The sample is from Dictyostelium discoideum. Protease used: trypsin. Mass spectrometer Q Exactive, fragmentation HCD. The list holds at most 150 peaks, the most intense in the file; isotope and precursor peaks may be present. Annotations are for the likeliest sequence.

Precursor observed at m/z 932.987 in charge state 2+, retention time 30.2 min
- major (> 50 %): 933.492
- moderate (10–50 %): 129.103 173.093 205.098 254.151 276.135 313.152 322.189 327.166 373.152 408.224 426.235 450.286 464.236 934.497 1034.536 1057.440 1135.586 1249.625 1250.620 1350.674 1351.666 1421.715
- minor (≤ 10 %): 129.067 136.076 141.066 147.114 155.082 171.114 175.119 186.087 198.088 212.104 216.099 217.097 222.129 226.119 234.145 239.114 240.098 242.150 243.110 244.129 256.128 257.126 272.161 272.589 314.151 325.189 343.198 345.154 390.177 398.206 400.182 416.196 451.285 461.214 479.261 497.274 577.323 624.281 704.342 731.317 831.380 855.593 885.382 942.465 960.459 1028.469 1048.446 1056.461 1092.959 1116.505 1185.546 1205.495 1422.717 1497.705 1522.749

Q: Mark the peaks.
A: 147.114 y1 +K, 234.145 y2 +S, 464.236 y4 +TE, 577.323 y5 +I, 1034.536 y10, 1135.586 y11 +T, 1249.625 y12 +N, 1350.674 y13 +T, 1421.715 y14 +A, 1522.749 y15 +T, 171.114 b2 +VA, 272.161 b3 +T, 343.198 b4 +A, 129.103 y1-H2O, 254.151 b3-H2O, 325.189 b4-H2O, 426.235 b5-H2O, 497.274 b6-H2O, 226.119 int(ATA-H2O), 244.129 int(ATA), 256.128 int(PAS), 1250.620 y12 M+1, 1351.666 y13 M+1, 1422.717 y14 M+1

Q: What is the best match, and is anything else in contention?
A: VATATATNTTPASTITESK
Conf.: 99%

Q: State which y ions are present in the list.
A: y1, y2, y4, y5, y10, y11, y12, y13, y14 and y15.